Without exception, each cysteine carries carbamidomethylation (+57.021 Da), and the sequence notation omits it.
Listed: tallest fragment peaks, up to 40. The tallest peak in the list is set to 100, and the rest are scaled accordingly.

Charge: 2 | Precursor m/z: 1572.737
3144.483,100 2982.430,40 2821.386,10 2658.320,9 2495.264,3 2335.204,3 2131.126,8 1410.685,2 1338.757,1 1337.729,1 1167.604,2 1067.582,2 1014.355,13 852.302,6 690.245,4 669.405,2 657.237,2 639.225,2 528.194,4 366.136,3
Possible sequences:
- TAVQIRVAIQEAEDVDELEDEEEGAETR (0.60)
- other (0.40)
Assigned peaks:
3144.483,100(p) 2982.430,40(n/a) 2821.386,10(n/a) 2658.320,9(n/a) 2495.264,3(n/a) 2335.204,3(n/a) 2131.126,8(n/a) 1410.685,2(n/a) 1338.757,1(n/a) 1337.729,1(n/a) 1167.604,2(n/a) 1067.582,2(n/a) 1014.355,13(n/a) 852.302,6(n/a) 690.245,4(n/a) 669.405,2(b(6)) 657.237,2(n/a) 639.225,2(n/a) 528.194,4(n/a) 366.136,3(n/a)

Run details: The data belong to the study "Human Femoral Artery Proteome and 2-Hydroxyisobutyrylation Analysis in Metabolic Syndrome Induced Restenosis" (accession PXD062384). The sample derives from Homo sapiens. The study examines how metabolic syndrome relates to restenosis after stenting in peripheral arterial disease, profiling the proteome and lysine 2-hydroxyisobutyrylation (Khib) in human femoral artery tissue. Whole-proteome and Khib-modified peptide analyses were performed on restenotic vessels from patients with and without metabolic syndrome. Digest: trypsin. Note that the instrument was timsTOF Pro. Fragment m/z values are singly charged equivalents where a charge could be assigned, and as recorded otherwise.